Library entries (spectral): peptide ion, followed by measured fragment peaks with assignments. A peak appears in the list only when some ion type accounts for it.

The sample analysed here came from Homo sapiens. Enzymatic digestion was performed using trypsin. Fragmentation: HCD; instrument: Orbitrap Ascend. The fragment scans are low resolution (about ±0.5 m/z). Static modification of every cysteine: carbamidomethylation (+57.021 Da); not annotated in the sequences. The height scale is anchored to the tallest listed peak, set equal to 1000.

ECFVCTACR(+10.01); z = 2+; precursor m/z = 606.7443
[185.1] 123 y1
[272.1] 307 b2-H2O
[290.1] 203 b2
[345.1] 97 y2
[416.2] 112 y3
[419.2] 259 b3-H2O
[437.2] 85 b3
[517.2] 268 y4
[597.9] 155 precursor-H2O 2+
[677.3] 1000 y5
[758.4] 85 y6-H2O
[776.4] 480 y6
[923.5] 590 y7
Confidence in the match: almost certain

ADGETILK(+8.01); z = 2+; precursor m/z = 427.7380
[155.1] 418 y1
[159.1] 338 a2
[187.1] 407 b2
[268.1] 238 y2
[482.4] 273 y4
[668.5] 1000 y6
[669.4] 211 y6 iso1
[700.4] 937 b7
[765.4] 238 y7-H2O
[783.5] 528 y7
Confidence in the match: almost certain

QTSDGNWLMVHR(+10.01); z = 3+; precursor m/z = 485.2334
[159.1] 416 imm W
[167.1] 121 y1-H2O
[185.1] 295 y1
[322.2] 204 y2
[421.2] 234 y3
[432.2] 166 b4
[552.3] 1000 y4
[569.3] 225 y9 2+
[603.4] 141 b6
[665.4] 473 y5
Confidence in the match: almost certain

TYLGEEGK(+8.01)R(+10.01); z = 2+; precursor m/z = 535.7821
[136.0] 157 imm Y
[185.1] 120 y1
[237.1] 753 a2
[265.2] 379 b2
[378.3] 247 y3 or b3
[507.3] 125 y4
[526.9] 325 precursor-H2O 2+
[675.4] 89 y6-H2O or b6-H2O
[693.4] 981 y6
[806.5] 1000 y7
Confidence in the match: almost certain